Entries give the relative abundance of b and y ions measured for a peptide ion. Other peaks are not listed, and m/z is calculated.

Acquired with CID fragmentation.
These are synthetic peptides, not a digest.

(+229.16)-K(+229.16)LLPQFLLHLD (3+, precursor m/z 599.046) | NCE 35
982.5356|5 "y8"
813.5963|5 "b3"
775.0051|11 "b9^2"
706.4757|100 "b8^2"
649.9337|73 "b7^2"
519.8574|15 "b5^2"
497.2718|2 "y4"
407.3018|15 "b3^2"
384.1878|7 "y3"
350.7597|5 "b2^2"
294.2177|2 "b1^2"
247.1288|2 "y2"

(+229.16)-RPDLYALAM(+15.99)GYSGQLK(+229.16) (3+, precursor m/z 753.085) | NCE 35
1333.7136|6 "b10"
1312.7133|3 "y10"
1276.6921|17 "b9"
1199.6292|11 "y9"
1129.6567|39 "b8"
1128.5920|28 "y8"
1058.6196|17 "b7"
981.5566|53 "y7"
945.5355|22 "b6"
941.4902|50 "b15^2"
936.4924|8 "y15^2"
924.5352|14 "y6"
887.9660|17 "y14^2"
884.9481|53 "b14^2"
874.4984|17 "b5"
830.4525|8 "y13^2"
820.9188|19 "b13^2"
792.4081|61 "b12^2"
773.9105|8 "y12^2"
761.4719|75 "y5"
711.4351|11 "b4"
692.3788|17 "y11^2"
674.4398|92 "y4"
667.3604|83 "b10^2"
656.8602|6 "y10^2"
638.8497|72 "b9^2"
617.4184|25 "y3"
600.3182|19 "y9^2"
598.3510|14 "b3"
565.3320|44 "b8^2"
564.7997|17 "y8^2"
529.8134|50 "b7^2"
491.2820|6 "y7^2"
489.3598|69 "y2"
473.2714|33 "b6^2"
437.7528|11 "b5^2"
386.2713|14 "b1"
381.2396|3 "y5^2"
376.2757|100 "y1"
356.2212|3 "b4^2"
337.7236|3 "y4^2"
299.6791|36 "b3^2"

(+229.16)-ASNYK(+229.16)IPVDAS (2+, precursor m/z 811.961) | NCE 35
1322.7153|1 "y10"
1135.6876|10 "b6"
1022.6035|3 "b5"
759.4401|17 "b10^2"
723.9215|100 "b9^2"
666.4080|14 "b8^2"
665.3456|1 "b4"
616.8738|1 "b7^2"
568.3474|23 "b6^2"
511.8054|12 "b5^2"
502.2823|1 "b3"
488.2351|3 "y5"
301.2073|1 "b1"